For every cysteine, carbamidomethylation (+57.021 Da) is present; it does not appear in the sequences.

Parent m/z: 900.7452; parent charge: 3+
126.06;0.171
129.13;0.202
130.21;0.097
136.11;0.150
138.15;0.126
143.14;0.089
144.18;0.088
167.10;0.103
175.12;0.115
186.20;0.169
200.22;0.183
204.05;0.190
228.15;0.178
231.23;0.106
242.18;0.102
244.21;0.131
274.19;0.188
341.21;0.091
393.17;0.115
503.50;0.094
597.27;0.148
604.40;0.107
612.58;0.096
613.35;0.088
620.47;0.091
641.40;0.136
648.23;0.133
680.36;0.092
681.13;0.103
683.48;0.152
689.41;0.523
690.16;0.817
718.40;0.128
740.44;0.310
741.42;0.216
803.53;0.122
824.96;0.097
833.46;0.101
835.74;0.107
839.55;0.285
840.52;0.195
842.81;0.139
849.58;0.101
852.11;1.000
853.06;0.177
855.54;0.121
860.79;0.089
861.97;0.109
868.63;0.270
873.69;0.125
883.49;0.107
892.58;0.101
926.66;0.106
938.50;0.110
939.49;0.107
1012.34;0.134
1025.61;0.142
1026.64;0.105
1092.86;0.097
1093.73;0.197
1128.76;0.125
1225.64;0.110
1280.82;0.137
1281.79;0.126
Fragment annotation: y1 +R 175.12, y7 683.48, y8 +G 740.44, y9 +V 839.55, y10 +V 938.50, y11 +S 1025.61, y14 +PSA 1280.82, y15 2+ +P 689.41, b3-H3PO4 393.17, b6-H3PO4 718.40, b10-H3PO4 1225.64, immonium Y 136.11, y9 iso1 840.52, y11 iso1 1026.64, y14 iso1 1281.79
Best match: S[+79.9663]RS[+79.9663]PLDKDTYPPSASVVGASVGGHR [85%]
Modifications: phosphorylation on S1 and phosphorylation on S3; Backbone bonds with an ion: 8 of 24; From protein: RNA-binding protein 15 (RBM15, Q96T37); Position in protein: 257-281; Species: Homo sapiens; Measured neutral mass: 2699.214 Da

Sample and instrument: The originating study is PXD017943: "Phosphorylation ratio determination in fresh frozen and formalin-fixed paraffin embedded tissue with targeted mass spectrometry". In terms of species, the sample is from Homo sapiens. The study tests whether targeted parallel reaction monitoring (PRM) can determine phosphorylation ratios of selected phosphosites (AHNAK, CAMK2D, EIF4B, EGFR) in formalin-fixed paraffin-embedded (FFPE) tissue as well as in fresh frozen (FF) tissue. Normal brain and glioblastoma tissues were processed in parallel as FF and FFPE, with stable isotope labelled peptide spikes and repeated processing and injections to assess reproducibility. The sample: material: fresh frozen brain tissue; clinical group: normal brain. Spectra were acquired on Orbitrap Fusion Lumos. Fragments were measured at unit resolution, so match them within 0.5 m/z.